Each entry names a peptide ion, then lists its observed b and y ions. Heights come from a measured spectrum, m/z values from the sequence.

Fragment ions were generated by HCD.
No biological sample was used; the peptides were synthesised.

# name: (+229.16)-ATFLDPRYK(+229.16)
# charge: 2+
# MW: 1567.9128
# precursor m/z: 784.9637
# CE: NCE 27
peak	Mass	I	Ion
1	301.207	20	b1
2	396.750	110	y4++
3	402.255	10	b2
4	549.323	10	b3
5	662.407	10	b4
6	777.434	949	b5
7	792.493	999	y4
//

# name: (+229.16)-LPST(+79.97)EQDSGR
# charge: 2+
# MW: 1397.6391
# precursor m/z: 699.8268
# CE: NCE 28
peak	Mass	I	Ion
1	232.140	30	y2
2	319.172	639	y3
3	343.254	999	b1
4	434.199	70	y4
5	440.307	20	b2
6	527.339	30	b3
7	528.703	40	y9++
8	562.258	130	y5
9	691.301	699	y6
10	708.353	30	b4
11	837.396	20	b5
12	965.454	40	b6
13	1056.399	290	y9
14	1080.481	150	b7
//

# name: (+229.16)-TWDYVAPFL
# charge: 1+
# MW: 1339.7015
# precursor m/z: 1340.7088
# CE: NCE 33
peak	Mass	I	Ion
1	279.170	20	y2
2	331.218	200	b1
3	376.223	60	y3
4	447.260	20	y4
5	517.297	90	b2
6	632.324	999	b3
7	795.387	659	b4
8	894.456	559	b5
9	965.493	350	b6
//

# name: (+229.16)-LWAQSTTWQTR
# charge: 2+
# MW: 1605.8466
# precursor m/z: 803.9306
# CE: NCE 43
peak	Mass	I	Ion
1	175.119	529	y1
2	276.167	120	y2
3	343.254	999	b1
4	404.225	80	y3
5	529.334	430	b2
6	590.305	130	y4
7	600.371	380	b3
8	691.352	80	y5
9	728.429	310	b4
10	792.400	100	y6
11	815.461	160	b5
12	879.432	120	y7
13	916.509	100	b6
14	1007.490	120	y8
15	1017.557	70	b7
16	1078.528	190	y9
17	1264.607	260	y10
//

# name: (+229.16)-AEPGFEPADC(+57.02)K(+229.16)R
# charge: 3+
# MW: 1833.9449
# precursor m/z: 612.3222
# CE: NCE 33
peak	Mass	I	Ion
1	175.119	100	y1
2	301.207	140	b1
3	346.707	679	y3++
4	404.221	40	y4++
5	430.250	430	b2
6	488.266	999	y6++
7	552.787	40	y7++
8	584.324	180	b4
9	626.321	10	y8++
10	654.832	50	y9++
11	692.407	50	y3
12	703.358	819	y10++
13	731.393	160	b5
14	767.880	110	y11++
15	830.924	140	b11++
16	860.435	460	b6
17	975.524	130	y6
18	1028.525	10	b8
19	1143.552	180	b9
20	1251.635	10	y8
21	1405.710	30	y10
//